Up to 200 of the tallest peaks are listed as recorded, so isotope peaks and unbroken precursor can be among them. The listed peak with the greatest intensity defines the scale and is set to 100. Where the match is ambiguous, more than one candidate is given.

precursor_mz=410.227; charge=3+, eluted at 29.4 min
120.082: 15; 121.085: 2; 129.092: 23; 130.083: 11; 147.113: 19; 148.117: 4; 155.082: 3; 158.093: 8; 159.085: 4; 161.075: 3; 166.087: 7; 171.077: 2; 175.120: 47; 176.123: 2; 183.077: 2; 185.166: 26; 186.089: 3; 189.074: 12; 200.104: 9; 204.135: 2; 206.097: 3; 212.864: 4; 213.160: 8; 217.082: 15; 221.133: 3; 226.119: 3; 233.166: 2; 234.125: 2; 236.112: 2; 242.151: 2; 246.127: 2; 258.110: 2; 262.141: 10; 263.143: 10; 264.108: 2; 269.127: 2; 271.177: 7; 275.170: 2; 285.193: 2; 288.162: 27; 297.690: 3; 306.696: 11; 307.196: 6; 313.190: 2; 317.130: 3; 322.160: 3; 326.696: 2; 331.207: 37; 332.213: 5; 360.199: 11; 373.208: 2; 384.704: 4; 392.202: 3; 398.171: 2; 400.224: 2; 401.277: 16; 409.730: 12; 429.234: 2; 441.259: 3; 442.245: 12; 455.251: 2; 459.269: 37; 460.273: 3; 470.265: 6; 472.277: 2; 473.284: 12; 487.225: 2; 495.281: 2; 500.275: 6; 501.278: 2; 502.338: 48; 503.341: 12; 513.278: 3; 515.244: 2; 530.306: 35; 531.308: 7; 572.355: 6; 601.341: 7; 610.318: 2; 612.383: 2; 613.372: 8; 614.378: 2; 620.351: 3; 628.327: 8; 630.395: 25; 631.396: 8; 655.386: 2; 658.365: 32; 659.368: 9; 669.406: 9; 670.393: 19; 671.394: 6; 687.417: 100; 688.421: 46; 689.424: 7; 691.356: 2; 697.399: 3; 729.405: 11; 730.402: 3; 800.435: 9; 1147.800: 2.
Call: LVTDAAGAAQGVR (99%)
Molecular formula: C51H89N17O18 | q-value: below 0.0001 | From protein: Accessory factor UbiK family protein (BruAb1_1516, Q57BZ0) | Species: Brucella abortus | Neutral mass: 1227.659 Da
Labelled peaks:
m/z 175.120: y1 +R
m/z 331.207: y3 +GV
m/z 459.269: y4 +Q
m/z 530.306: y5 +A
m/z 601.341: y6 +A
m/z 658.365: y7 +G
m/z 729.405: y8 +A
m/z 800.435: y9 +A
m/z 213.160: b2 +LV
m/z 429.234: b4 +TD
m/z 500.275: b5 +A
m/z 628.327: b7 +AG
m/z 158.093: y1-17
m/z 441.259: y4-18
m/z 442.245: y4-17
m/z 513.278: y5-17
m/z 392.202: y9-17^2+
m/z 610.318: b7-18
m/z 185.166: a2
m/z 472.277: a5
m/z 200.104: int. AAG
m/z 258.110: int. DAA
m/z 176.123: y1 M+1
m/z 332.213: y3 M+1
m/z 460.273: y4 M+1
m/z 501.278: b5 M+1
m/z 531.308: y5 M+1
m/z 659.368: y7 M+1
m/z 730.402: y8 M+1
Likely co-fragmented peptide: MGQTLIR (2+), giving b3 317.130, y4 502.338, y5 630.395, y6 687.417

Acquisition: Organism(s): Brucella abortus. The sample: strain: 104-M; material: cells. Proteolysis: trypsin. For these measurements the instrument was Q Exactive.